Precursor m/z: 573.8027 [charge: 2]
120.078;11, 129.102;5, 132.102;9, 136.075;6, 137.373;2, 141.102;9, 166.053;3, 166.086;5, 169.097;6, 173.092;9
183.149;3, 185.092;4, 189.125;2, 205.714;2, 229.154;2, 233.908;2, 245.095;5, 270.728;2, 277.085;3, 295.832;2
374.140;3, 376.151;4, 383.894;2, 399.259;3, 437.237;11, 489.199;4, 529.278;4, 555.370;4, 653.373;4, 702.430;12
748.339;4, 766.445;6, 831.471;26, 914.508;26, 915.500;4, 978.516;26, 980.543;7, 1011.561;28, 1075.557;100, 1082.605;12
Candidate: APM[Oxidation]EFRPLGL
Chance of being right: 0.99
Modifications: oxidation on M3
Theoretical neutral mass: 1145.5903 Da
Explained intensity: 74%
Backbone bonds with an ion: 8 of 9
From protein: Zinc finger protein 142 (ZNF142, P52746)
Location: 719-728
Protein's organism: Homo sapiens
Neutral mass: 1145.591 Da
Residues the ladder does not order: P7-L8
Matched peaks: 132.10 -> y1; 189.13 -> y2; 399.26 -> y4; 555.37 -> y5; 702.43 -> y6; 831.47 -> y7; 978.52 -> y8; 1075.56 -> y9; 169.10 -> b2; 748.34 -> b6; 914.51 -> y8-64; 1011.56 -> y9-64; 529.28 -> y9-18(2+); 141.10 -> a2; 245.10 -> int(PM[Oxidation]); 277.09 -> int(M[Oxidation]E); 374.14 -> int(PM[Oxidation]E); 120.08 -> imm. F

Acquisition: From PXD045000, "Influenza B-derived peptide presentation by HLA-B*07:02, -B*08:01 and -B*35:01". The sample was obtained from Homo sapiens. Recorded for this sample: strain: C1R.B*07:02; material: B-lymphoblastoid cells; genotype: transfected with HLA-B*07:02; treatment: uninfected; extract: HLA class I peptides immunopurified with W6/32 antibody; fraction: pool 2. A protease was not used on the sample before the peptides were measured. Note that the instrument was Q Exactive.